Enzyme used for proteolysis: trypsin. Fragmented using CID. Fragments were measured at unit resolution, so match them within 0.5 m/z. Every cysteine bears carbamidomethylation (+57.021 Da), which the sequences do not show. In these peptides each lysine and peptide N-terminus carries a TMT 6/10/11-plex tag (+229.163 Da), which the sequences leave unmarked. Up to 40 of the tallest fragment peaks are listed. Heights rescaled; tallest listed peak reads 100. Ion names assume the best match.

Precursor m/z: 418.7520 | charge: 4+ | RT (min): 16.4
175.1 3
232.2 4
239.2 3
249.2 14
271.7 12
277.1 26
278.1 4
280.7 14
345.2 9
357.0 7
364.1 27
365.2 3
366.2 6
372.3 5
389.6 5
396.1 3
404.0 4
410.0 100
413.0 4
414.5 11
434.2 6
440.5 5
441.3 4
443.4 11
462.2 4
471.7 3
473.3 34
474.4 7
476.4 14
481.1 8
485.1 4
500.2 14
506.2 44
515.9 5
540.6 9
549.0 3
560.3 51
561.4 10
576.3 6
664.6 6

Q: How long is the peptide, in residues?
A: Residues: 11.

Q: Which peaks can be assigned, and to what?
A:
175.1  y1+ +R
232.2  y2+ +G
345.2  y3+ +L
576.3  y5+ +CA
485.1  b5++
549.0  b6++ +Q
664.6  b8++ +CA
443.4  b8+++
500.2  b10+++ +LG
414.5  prec-H2O++++

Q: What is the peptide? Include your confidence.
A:
1. RKPGAQCALGR (98%)

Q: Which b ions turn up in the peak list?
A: b5, b6, b8 and b10.

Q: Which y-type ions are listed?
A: y1, y2, y3 and y5.